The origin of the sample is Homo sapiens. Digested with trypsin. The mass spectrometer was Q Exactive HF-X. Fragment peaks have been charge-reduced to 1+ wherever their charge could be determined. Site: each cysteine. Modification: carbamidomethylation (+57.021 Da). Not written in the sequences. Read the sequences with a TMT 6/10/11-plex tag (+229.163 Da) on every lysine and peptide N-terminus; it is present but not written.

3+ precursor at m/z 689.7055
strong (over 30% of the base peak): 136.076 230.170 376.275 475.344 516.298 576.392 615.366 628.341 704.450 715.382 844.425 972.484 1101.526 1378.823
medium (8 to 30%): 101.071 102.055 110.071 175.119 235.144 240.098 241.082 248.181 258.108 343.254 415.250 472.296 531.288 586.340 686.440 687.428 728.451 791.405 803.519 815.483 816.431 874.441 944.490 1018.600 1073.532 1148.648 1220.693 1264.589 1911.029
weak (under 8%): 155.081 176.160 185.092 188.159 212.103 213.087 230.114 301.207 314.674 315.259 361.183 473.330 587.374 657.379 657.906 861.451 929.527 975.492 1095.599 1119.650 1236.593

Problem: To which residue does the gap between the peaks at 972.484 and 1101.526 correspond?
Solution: gap=129.042; residue=glutamate (E); residue mass=129.043

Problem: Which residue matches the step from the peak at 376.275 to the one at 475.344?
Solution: The two peaks differ by 99.069; this matches valine (V), residue mass 99.068.

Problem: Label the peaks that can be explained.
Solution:
  101.071 imm. Q
  102.055 imm. E
  136.076 imm. Y
  212.103 internal QT-H2O
  230.114 internal QT
  230.170 tag ion
  240.098 internal EQ-H2O
  258.108 internal EQ
  315.259 a_1
  343.254 b_1
  376.275 y_1
  472.296 b_2
  475.344 y_2
  576.392 y_3
  586.340 b_3
  686.440 y_4-H2O
  687.428 y_4-NH3
  704.450 y_4
  715.382 b_4
  803.519 y_5
  816.431 a_5
  844.425 b_5
  944.490 a_6
  972.484 b_6
  1073.532 a_7
  1101.526 b_7
  1236.593 a_8
  1264.589 b_8

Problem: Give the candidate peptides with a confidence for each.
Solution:
  IENEEQEYVQTVK (99%)